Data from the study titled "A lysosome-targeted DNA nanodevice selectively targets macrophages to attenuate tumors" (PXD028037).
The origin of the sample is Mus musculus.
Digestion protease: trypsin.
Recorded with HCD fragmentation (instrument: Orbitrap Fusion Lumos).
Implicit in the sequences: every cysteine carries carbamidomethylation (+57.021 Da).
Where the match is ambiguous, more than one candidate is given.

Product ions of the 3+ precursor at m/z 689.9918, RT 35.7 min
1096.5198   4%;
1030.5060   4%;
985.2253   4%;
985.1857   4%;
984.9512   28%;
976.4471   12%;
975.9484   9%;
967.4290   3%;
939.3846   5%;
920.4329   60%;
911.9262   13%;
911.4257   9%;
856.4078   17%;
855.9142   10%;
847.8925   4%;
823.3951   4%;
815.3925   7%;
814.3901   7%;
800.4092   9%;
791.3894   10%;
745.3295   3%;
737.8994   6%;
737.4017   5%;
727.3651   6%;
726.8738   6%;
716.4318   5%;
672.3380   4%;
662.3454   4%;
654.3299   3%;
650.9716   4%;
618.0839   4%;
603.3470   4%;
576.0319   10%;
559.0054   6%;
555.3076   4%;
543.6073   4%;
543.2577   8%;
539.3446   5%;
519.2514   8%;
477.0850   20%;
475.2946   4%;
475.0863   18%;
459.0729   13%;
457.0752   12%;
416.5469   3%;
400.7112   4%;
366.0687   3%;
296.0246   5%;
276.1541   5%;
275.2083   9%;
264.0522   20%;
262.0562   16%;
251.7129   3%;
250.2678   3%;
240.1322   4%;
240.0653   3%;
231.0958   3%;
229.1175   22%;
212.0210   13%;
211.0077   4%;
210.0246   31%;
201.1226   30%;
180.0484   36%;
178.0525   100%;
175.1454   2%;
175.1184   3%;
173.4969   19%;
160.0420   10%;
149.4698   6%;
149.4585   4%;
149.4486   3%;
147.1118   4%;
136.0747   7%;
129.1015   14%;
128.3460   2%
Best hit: VEEEEERCQYLQAEKK - 99%
Modified residues: only the fixed ones
Elemental formula: C86H138N24O33S
Calculated mass: 2066.9579 Da
Precursor mass error: -2.1 ppm
Share of listed intensity explained: 33%
Bond coverage: 11 of 15
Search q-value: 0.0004
Protein's organism: Mus musculus
Precursor neutral mass: 2066.954 Da
Residues whose order the peaks leave open: R7-Y10, A13-E14
Fragment annotation: y1 (147.1118), y2 (275.2083), y4 (475.2946), y5 (603.3470), y6 (716.4318), y10(2+) (662.3454), y11(2+) (726.8738), y12(2+) (791.3894), y13(2+) (855.9142), y14(2+) (920.4329), y15(2+) (984.9512), b2 (229.1175), y1-H2O (129.1015), y14-H2O(2+) (911.4257), y14-NH3(2+) (911.9262), y15-H2O(2+) (975.9484), y15-NH3(2+) (976.4471), a2 (201.1226), immonium Y (136.0747)